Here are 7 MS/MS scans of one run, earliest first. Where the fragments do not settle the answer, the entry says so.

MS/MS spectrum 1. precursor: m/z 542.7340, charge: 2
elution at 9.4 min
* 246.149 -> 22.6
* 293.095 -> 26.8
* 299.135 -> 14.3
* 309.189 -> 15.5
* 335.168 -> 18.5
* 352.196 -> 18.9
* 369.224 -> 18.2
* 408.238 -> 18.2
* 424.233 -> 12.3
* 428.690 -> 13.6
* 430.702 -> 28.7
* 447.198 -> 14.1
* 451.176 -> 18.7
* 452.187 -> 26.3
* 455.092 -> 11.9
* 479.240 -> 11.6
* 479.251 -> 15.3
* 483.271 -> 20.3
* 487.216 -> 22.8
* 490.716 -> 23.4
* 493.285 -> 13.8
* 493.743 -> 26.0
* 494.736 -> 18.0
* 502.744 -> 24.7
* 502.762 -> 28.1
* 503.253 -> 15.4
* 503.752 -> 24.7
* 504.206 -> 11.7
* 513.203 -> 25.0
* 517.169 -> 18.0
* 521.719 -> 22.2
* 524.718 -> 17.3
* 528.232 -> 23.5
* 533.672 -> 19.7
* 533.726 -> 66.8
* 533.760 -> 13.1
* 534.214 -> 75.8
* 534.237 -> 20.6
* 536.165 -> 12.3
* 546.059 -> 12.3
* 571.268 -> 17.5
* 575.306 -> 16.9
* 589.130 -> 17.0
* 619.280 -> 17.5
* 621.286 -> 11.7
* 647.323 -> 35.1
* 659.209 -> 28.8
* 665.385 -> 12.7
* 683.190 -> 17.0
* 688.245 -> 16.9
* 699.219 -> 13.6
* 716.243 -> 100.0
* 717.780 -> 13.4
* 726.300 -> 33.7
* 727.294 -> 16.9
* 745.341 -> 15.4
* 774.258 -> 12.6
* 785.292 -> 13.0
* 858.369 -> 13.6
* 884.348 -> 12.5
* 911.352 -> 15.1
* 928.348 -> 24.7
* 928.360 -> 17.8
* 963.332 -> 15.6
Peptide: RDSY(+79.97)GGPPR (98%)
Mass error: +3.3 ppm; Neutral mass: 1083.453 Da; Specificity: one end was not made by the enzyme; Order not fixed by the main ion series: D2-S3, P7-R9
Fragment annotation:
| m/z | ion |
|---|---|
| 369.224 | y3 |
| 483.271 | y5 |
| 726.300 | y6 |
| 928.360 | y8 |
| 716.243 | b6 |
| 352.196 | y3-17 |
| 408.238 | y4-18 |
| 699.219 | b6-17 |
| 688.245 | a6 |
| 493.743 | parent-98(2+) |
| 533.726 | parent-18(2+) |

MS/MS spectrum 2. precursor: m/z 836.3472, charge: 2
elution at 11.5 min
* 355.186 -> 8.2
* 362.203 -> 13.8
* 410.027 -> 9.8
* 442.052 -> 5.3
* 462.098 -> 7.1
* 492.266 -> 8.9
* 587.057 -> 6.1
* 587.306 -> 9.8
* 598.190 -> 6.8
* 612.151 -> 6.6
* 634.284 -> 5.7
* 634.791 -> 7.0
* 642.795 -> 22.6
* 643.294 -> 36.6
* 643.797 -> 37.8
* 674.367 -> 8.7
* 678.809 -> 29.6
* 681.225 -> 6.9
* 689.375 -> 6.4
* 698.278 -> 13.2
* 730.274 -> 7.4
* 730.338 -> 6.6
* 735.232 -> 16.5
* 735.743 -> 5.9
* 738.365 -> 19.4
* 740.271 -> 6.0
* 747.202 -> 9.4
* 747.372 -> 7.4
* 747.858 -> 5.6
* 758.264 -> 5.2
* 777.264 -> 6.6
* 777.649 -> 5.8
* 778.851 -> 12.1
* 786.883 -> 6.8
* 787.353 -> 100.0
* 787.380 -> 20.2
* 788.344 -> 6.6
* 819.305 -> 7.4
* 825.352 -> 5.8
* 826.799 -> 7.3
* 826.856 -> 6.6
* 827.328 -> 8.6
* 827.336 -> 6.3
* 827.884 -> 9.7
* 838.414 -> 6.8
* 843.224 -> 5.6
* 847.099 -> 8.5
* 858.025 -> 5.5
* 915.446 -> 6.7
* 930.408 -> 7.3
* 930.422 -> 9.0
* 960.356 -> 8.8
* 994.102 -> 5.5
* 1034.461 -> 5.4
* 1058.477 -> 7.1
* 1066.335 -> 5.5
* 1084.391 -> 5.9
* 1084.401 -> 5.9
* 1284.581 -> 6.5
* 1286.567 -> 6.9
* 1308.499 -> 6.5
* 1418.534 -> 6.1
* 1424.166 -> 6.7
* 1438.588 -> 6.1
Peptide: Y(+79.97)AAPEQNNDPQQSK via the M+2 peak (35%)
Neutral mass: 1670.680 Da (M+2 peak)
Fragment annotation:
| m/z | ion |
|---|---|
| 362.203 | y3 |
| 587.306 | y5 |
| 930.422 | y8 |
| 1058.477 | y9 |
| 1284.581 | y11 |
| 642.795 | y11(2+) |
| 740.271 | b6 |
| 1308.499 | b11 |
| 634.284 | y11-17(2+) |
| 1066.335 | b9-17 |
| 1418.534 | b12-18 |
| 634.791 | y11-17(2+) iso1 |
| 643.294 | y11(2+) iso1 |
| 643.797 | y11(2+) iso2 |

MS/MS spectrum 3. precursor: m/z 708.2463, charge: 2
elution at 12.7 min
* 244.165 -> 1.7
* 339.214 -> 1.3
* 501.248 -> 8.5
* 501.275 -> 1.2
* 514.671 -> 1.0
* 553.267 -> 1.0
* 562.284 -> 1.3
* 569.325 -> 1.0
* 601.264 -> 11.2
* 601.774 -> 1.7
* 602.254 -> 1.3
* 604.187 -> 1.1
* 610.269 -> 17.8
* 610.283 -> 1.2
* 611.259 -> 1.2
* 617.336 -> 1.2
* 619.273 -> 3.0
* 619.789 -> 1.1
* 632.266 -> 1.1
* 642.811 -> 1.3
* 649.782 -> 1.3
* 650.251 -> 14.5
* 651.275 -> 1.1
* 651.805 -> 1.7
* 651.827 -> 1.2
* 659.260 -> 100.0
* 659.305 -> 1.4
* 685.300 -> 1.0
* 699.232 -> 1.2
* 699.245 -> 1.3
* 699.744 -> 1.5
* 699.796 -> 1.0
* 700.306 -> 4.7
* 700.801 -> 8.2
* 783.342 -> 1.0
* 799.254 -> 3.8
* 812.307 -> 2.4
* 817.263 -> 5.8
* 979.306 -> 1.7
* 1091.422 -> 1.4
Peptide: RS(+79.97)LS(+79.97)GSS(+79.97)PC(+57.02)PK (35%); alternatively RS(+79.97)LS(+79.97)GS(+79.97)SPC(+57.02)PK (5%)
Neutral mass: 1414.478 Da
Fragment annotation, taking the likeliest candidate:
| m/z | ion |
|---|---|
| 244.165 | y2 |
| 501.248 | y4 |
| 812.307 | y7 |
| 979.306 | y8 |
| 604.187 | b4 |
| 339.214 | b3-98 |
| 817.263 | b7-98 |
| 659.260 | parent-98(2+) |
| 699.245 | parent-18(2+) |
| 699.744 | parent-18(2+) iso1 |

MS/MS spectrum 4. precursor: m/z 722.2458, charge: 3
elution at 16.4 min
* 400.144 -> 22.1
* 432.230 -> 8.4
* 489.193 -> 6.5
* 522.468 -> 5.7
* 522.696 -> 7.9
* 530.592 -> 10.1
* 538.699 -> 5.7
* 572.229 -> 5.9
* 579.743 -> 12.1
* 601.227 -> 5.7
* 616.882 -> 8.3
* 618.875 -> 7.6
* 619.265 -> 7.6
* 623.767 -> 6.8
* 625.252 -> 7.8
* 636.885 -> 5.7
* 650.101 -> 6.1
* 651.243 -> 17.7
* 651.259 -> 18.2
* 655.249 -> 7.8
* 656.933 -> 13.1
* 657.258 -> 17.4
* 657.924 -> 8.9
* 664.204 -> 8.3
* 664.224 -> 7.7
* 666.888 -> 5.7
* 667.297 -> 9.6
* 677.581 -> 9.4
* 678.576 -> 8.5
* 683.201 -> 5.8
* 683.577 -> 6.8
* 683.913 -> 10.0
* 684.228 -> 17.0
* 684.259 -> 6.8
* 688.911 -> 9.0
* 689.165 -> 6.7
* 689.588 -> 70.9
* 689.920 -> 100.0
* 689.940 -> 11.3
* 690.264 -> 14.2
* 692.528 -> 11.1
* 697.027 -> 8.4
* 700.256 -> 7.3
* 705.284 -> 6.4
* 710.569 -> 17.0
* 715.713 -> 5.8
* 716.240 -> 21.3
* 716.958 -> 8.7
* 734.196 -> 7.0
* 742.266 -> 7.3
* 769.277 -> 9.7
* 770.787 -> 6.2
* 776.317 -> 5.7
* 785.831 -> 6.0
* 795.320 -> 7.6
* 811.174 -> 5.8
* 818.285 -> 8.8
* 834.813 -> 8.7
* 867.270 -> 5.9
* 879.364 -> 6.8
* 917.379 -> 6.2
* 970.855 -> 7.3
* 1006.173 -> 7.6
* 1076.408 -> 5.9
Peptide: DGSGT(+79.97)PSRHS(+79.97)LSGS(+79.97)S(+79.97)PGMK (15%); alternatively DGSGT(+79.97)PSRHS(+79.97)LS(+79.97)GSS(+79.97)PGMK (10%); alternatively DGS(+79.97)GTPSRHS(+79.97)LSGS(+79.97)S(+79.97)PGMK (5%); alternatively DGS(+79.97)GTPSRHS(+79.97)LS(+79.97)GSS(+79.97)PGMK (5%)
Neutral mass: 2163.716 Da
Fragment annotation, taking the likeliest candidate:
| m/z | ion |
|---|---|
| 432.230 | y4 |
| 664.204 | y11(2+) |
| 742.266 | y12(2+) |
| 700.256 | b13(2+) |
| 867.270 | b15(2+) |
| 400.144 | b5-98 |
| 522.696 | b10-98(2+) |
| 651.259 | b13-98(2+) |
| 689.588 | parent-98(3+) |
| 716.240 | parent-18(3+) |
| 689.920 | parent-98(3+) iso1 |

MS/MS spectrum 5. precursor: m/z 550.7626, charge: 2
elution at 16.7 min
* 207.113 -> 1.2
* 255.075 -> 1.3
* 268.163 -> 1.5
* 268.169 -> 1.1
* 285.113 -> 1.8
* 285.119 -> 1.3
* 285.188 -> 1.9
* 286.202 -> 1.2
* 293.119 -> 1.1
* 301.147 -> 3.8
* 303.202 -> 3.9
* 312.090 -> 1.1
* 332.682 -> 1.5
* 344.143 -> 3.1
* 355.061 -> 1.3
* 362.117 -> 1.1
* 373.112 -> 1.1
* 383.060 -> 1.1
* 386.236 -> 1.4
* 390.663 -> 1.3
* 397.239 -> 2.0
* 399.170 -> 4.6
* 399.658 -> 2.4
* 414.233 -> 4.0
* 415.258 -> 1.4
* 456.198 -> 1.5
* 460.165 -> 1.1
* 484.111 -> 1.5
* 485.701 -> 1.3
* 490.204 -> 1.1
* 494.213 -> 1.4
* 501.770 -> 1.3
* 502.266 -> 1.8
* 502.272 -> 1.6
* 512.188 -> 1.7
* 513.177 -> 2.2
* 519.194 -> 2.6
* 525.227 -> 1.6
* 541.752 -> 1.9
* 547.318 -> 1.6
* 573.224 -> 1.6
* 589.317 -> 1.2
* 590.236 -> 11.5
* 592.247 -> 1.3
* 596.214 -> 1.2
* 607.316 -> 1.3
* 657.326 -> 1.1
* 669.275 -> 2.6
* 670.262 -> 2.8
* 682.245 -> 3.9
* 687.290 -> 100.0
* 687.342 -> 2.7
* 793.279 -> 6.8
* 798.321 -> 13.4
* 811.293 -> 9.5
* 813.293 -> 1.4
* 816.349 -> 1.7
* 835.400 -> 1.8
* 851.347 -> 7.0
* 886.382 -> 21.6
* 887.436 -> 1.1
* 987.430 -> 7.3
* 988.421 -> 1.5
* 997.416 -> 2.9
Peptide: LTAQPATY(+79.97)R (99%)
Mass error: +3.9 ppm; Neutral mass: 1099.511 Da; Specificity: one end was not made by the enzyme; Order not fixed by the main ion series: A3-Q4, T7-R9
Fragment annotation:
| m/z | ion |
|---|---|
| 519.194 | y3 |
| 590.236 | y4 |
| 687.290 | y5 |
| 344.143 | y5(2+) |
| 886.382 | y7 |
| 987.430 | y8 |
| 494.213 | y8(2+) |
| 414.233 | b4 |
| 669.275 | y5-18 |
| 670.262 | y5-17 |
| 798.321 | y6-17 |
| 399.170 | y6-18(2+) |
| 399.658 | y6-17(2+) |
| 485.701 | y8-17(2+) |
| 268.163 | b3-18 |
| 501.770 | parent-98(2+) |
| 541.752 | parent-18(2+) |
| 513.177 | int(PATY(+79.97)) |
| 502.272 | parent-98(2+) iso1 |

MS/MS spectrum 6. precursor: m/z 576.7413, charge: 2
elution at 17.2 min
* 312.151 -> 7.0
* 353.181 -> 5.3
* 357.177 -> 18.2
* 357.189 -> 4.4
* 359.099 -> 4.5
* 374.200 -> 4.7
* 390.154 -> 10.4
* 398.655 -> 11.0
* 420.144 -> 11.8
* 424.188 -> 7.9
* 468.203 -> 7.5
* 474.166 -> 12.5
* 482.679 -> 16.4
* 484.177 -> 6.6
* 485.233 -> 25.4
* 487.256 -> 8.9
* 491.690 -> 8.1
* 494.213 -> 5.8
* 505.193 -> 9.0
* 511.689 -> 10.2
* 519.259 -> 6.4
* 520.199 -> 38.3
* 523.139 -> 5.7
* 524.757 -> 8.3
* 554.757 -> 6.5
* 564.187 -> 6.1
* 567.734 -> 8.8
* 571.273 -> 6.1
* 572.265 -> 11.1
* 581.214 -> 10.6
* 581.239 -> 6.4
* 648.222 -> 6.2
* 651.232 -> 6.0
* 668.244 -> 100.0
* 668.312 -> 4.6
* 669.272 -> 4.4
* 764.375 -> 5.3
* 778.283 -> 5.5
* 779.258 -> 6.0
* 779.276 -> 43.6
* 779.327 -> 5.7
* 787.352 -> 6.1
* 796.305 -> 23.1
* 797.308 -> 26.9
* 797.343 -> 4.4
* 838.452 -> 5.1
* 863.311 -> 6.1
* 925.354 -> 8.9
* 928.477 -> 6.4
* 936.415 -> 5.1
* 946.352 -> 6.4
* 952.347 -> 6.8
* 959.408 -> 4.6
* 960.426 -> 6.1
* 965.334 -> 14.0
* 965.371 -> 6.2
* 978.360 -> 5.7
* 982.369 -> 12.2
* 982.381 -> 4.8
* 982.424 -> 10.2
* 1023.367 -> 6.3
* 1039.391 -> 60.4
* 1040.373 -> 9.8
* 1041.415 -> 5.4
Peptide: LGGEQSY(+79.97)YR (50%); alternatively LGGEQSYY(+79.97)R (45%)
Neutral mass: 1151.468 Da
Fragment annotation, taking the likeliest candidate:
| m/z | ion |
|---|---|
| 581.214 | y3 |
| 668.244 | y4 |
| 796.305 | y5 |
| 398.655 | y5(2+) |
| 925.354 | y6 |
| 982.369 | y7 |
| 491.690 | y7(2+) |
| 1039.391 | y8 |
| 520.199 | y8(2+) |
| 357.177 | b4 |
| 485.233 | b5 |
| 572.265 | b6 |
| 978.360 | b8 |
| 564.187 | y3-17 |
| 778.283 | y5-18 |
| 779.276 | y5-17 |
| 965.334 | y7-17 |
| 482.679 | y7-18(2+) |
| 511.689 | y8-17(2+) |
| 468.203 | b5-17 |
| 567.734 | parent-18(2+) |

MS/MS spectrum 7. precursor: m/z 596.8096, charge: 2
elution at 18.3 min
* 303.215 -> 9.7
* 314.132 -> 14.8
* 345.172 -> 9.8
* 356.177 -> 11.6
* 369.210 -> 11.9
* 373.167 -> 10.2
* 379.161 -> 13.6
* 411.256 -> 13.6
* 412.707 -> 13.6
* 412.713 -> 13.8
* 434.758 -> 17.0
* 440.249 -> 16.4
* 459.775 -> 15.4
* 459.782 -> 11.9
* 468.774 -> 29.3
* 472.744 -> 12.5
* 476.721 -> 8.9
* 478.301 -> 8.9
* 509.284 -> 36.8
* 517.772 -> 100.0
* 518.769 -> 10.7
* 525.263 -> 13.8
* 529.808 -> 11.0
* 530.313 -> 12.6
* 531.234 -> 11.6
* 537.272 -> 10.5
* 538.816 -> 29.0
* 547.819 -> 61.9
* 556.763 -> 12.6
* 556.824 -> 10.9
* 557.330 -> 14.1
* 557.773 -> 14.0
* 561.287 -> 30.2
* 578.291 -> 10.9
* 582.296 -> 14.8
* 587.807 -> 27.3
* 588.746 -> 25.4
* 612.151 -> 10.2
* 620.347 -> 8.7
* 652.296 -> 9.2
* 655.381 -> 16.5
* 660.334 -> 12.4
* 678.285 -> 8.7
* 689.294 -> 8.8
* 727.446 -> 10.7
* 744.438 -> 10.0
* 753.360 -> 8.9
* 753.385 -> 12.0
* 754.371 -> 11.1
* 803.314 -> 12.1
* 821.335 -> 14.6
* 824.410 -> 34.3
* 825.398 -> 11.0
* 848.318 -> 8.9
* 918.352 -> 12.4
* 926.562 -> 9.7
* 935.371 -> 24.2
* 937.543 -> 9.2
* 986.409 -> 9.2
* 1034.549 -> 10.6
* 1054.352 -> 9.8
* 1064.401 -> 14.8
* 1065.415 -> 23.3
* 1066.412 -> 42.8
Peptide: ASPLASS(+79.97)PVRK (80%); alternatively ASPLAS(+79.97)SPVRK (15%)
Neutral mass: 1191.605 Da
Fragment annotation, taking the likeliest candidate:
| m/z | ion |
|---|---|
| 303.215 | y2 |
| 753.360 | y6 |
| 824.410 | y7 |
| 412.707 | y7(2+) |
| 1034.549 | y9 |
| 517.772 | y9(2+) |
| 561.287 | y10(2+) |
| 369.210 | b4 |
| 440.249 | b5 |
| 655.381 | y6-98 |
| 547.819 | parent-98(2+) |
| 587.807 | parent-18(2+) |

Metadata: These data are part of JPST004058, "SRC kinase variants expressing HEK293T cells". Species: Homo sapiens. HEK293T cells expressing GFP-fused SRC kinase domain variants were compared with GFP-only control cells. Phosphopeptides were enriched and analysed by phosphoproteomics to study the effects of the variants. Sample conditions: strain: HEK293T; material: cell lysate; extract: TiO2 phosphopeptide enrichment. Digestion was done with trypsin.